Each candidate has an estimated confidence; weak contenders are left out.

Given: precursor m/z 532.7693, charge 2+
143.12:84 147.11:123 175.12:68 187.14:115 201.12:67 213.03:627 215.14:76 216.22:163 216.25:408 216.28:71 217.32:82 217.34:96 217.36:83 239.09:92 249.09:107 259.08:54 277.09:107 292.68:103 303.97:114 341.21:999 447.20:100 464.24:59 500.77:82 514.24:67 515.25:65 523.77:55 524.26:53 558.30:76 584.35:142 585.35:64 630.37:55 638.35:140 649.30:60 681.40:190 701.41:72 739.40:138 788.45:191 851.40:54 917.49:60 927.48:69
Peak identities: 147.11 -> y1 +K | 630.37 -> y5 | 701.41 -> y6 +A | 788.45 -> y7 +S | 917.49 -> y8 +E | 277.09 -> b2 +M(ox)E | 259.08 -> b2-H2O | 249.09 -> a2 | 500.77 -> precursor-CH4SO(2+) | 524.26 -> precursor-NH3(2+)
Peptide: M(ox)ESALEQIK, firm
Elemental formula: C44H77N11O17S
Theoretical neutral mass: 1063.5220 Da
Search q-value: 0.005
Source protein: Transaldolase (taldo1, Q6P6Y0)
Protein positions: 11-19
Precursor neutral mass: 1063.524 Da

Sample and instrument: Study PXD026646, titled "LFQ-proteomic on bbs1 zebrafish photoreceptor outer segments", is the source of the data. This one is from Danio rerio. Proteolysis: trypsin. MS2 spectra: HCD, acquired on Q Exactive HF.